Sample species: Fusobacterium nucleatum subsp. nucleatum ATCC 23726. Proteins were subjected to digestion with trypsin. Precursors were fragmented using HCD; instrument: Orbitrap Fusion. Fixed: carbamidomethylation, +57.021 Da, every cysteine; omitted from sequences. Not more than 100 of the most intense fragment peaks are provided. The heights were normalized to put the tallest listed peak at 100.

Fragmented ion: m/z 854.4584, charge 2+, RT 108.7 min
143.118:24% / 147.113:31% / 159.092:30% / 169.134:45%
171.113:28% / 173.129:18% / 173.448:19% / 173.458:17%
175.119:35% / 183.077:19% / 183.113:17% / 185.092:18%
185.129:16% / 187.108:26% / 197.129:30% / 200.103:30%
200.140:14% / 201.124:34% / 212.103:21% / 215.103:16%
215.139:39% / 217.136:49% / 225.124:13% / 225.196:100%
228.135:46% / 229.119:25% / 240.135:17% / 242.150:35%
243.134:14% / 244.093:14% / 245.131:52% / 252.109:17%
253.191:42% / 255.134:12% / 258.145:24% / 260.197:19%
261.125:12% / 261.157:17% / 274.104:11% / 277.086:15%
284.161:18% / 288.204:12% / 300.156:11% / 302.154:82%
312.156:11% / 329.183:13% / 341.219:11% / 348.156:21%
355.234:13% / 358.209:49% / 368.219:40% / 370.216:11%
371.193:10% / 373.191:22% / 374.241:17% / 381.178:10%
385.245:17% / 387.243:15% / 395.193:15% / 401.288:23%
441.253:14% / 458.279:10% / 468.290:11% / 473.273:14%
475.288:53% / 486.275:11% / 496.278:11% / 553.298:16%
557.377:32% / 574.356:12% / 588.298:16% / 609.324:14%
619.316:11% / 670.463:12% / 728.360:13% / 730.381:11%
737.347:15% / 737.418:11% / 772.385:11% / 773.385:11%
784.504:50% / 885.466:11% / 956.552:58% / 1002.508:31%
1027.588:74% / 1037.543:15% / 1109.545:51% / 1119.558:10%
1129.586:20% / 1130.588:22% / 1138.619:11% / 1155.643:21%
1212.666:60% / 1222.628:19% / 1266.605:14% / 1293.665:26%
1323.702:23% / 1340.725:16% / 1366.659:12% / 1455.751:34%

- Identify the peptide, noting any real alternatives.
  LMGIALGAEDYVTNLK (0.90)

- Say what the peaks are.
  302.154 (b(3)), 475.288 (y(4)), 245.131 (b(2)), 1109.545 (y(10)), 217.136 (a(2)), 147.113 (y(1)), 1293.665 (y(12)), 1222.628 (y(11)), 260.197 (y(2)), 374.241 (y(3)), 574.356 (y(5)), 486.275 (b(5)), 737.418 (y(6)), 458.279 (a(5))

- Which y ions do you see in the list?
  y1, y2, y3, y4, y5, y6, y10, y11 and y12.

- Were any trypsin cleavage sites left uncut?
  No.

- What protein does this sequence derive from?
  Citrate lyase subunit beta (citE, D5RB16), residues 150 to 165.